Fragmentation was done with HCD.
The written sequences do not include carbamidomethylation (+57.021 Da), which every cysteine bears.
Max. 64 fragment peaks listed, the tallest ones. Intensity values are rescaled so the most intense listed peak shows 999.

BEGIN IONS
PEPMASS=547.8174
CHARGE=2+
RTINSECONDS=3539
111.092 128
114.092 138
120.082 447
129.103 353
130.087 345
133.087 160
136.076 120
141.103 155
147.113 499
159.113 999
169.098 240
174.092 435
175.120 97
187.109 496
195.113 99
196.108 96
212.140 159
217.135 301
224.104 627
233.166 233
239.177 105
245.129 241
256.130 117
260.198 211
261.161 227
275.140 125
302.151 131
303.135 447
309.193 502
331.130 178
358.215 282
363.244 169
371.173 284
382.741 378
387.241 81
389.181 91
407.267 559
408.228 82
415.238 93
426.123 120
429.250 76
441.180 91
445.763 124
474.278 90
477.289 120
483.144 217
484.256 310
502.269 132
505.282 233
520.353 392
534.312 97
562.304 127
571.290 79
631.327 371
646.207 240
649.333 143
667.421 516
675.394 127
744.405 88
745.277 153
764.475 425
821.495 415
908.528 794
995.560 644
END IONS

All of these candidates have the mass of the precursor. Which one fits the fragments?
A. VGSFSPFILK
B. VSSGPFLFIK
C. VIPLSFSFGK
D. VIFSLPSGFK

B: VSSGPFLFIK.

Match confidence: very high
What each peak is:
147.113,y1
260.198,y2
407.267,y3
520.353,y4
667.421,y5
764.475,y6
382.741,y6++
821.495,y7
908.528,y8
995.560,y9
187.109,b2
129.103,y1-H2O
130.087,y1-NH3
445.763,y8-H2O++
169.098,b2-H2O
256.130,b3-H2O
159.113,a2
217.135,int PF-CO
233.166,int FL-CO
245.129,int PF
261.161,int FL
302.151,int GPF
358.215,int PFL
389.181,int SGPF
408.228,int FLF
415.238,int GPFL
505.282,int PFLF
120.082,imm. F